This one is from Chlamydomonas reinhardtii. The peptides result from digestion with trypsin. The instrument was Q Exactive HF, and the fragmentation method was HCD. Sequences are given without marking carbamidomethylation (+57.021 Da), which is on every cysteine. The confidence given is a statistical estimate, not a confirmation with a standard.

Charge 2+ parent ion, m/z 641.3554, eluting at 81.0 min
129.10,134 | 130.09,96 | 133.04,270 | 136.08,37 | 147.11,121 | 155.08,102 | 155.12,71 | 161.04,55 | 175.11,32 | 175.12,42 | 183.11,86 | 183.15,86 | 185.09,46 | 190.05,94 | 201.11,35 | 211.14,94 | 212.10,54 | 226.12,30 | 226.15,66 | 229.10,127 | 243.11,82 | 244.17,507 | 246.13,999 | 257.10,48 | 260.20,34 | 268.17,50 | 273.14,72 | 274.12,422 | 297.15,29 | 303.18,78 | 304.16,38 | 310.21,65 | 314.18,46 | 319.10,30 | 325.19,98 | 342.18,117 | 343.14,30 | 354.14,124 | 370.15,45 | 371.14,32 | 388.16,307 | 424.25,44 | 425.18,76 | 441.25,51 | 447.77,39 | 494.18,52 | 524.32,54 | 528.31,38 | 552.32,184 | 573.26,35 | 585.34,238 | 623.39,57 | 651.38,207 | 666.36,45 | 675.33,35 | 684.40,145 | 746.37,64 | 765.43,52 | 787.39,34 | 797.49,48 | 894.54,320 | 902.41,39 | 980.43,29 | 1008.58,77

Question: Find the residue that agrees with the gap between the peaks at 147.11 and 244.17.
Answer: They sit 97.06 apart, and that matches proline (P) (residue mass 97.05).

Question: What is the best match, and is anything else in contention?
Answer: CLNPLVGGGAVPK
Match probability: 0.99

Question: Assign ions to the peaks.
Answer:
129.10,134 y1-H2O | 130.09,96 y1-NH3 | 133.04,270 a1 | 136.08,37 n/a | 147.11,121 y1 | 155.08,102 n/a | 155.12,71 n/a | 161.04,55 n/a | 175.11,32 n/a | 175.12,42 n/a | 183.11,86 n/a | 183.15,86 int PL-CO | 185.09,46 n/a | 190.05,94 n/a | 201.11,35 n/a | 211.14,94 int PL | 212.10,54 int NP | 226.12,30 n/a | 226.15,66 y2-H2O | 229.10,127 n/a | 243.11,82 int GGGA | 244.17,507 y2 | 246.13,999 a2 | 257.10,48 n/a | 260.20,34 n/a | 268.17,50 int AVP | 273.14,72 n/a | 274.12,422 b2 | 297.15,29 n/a | 303.18,78 n/a | 304.16,38 n/a | 310.21,65 int PLV | 314.18,46 n/a | 319.10,30 n/a | 325.19,98 int LNP | 342.18,117 n/a | 343.14,30 n/a | 354.14,124 n/a | 370.15,45 b3-H2O | 371.14,32 b3-NH3 | 388.16,307 b3 | 424.25,44 int NPLV | 425.18,76 n/a | 441.25,51 n/a | 447.77,39 y10++ | 494.18,52 n/a | 524.32,54 n/a | 528.31,38 y6 | 552.32,184 n/a | 573.26,35 n/a | 585.34,238 y7 | 623.39,57 n/a | 651.38,207 n/a | 666.36,45 n/a | 675.33,35 n/a | 684.40,145 y8 | 746.37,64 n/a | 765.43,52 n/a | 787.39,34 n/a | 797.49,48 y9 | 894.54,320 y10 | 902.41,39 n/a | 980.43,29 n/a | 1008.58,77 y11